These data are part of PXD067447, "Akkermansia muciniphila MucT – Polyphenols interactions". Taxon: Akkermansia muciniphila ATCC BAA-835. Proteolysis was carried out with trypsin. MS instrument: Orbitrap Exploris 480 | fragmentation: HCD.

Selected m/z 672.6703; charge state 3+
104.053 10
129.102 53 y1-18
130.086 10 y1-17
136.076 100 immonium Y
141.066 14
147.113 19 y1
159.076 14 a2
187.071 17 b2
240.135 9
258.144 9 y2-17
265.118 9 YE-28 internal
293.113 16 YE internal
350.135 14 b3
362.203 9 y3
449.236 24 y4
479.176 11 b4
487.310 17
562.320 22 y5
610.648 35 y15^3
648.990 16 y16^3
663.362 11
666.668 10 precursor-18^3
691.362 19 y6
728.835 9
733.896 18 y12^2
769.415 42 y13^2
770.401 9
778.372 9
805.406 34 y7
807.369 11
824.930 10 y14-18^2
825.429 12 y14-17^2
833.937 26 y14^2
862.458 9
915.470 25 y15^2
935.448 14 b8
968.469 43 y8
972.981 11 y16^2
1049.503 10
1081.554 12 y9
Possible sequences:
#1 ADYEAKEKIYNELSSQK 0.99
Mods: none | Elemental formula: C88H138N22O32 | Mass error: +2.1 ppm | Intensity explained: 85% | Source protein: Uncharacterized protein (Amuc_0126, B2ULS6) | Protein's organism: Akkermansia muciniphila